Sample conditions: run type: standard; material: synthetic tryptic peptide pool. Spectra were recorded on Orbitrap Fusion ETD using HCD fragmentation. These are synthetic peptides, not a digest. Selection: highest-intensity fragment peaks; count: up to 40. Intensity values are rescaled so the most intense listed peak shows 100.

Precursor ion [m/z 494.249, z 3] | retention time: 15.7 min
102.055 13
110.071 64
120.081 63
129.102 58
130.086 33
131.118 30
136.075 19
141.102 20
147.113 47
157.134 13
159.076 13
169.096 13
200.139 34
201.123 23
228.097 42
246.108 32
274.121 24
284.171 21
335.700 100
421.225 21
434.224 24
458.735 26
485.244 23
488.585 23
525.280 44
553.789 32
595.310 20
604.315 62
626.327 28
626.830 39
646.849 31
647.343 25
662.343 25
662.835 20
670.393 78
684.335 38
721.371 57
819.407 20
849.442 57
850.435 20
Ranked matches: {"LC[Carbamidomethyl]TGSLGAGGSVHHK": "99%"}
Molecular formula: C61H101N21O20S
Theoretical neutral mass: 1479.7252 Da
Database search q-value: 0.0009
Cleavage: one end was not made by the enzyme
Annotation:
147.11: y1
284.17: y2
421.23: y3
721.37: y7
849.44: y9
525.28: y11^2+
553.79: y12^2+
604.32: y13^2+
684.34: y14^2+
274.12: b2
129.10: y1-H2O
130.09: y1-NH3
647.34: y6-NH3
595.31: y13-H2O^2+
488.59: precursor-NH3^3+
159.08: int. TG
201.12: int. SL
228.10: int. TGS-H2O
246.11: int. TGS
110.07: imm H
850.44: y9 isotope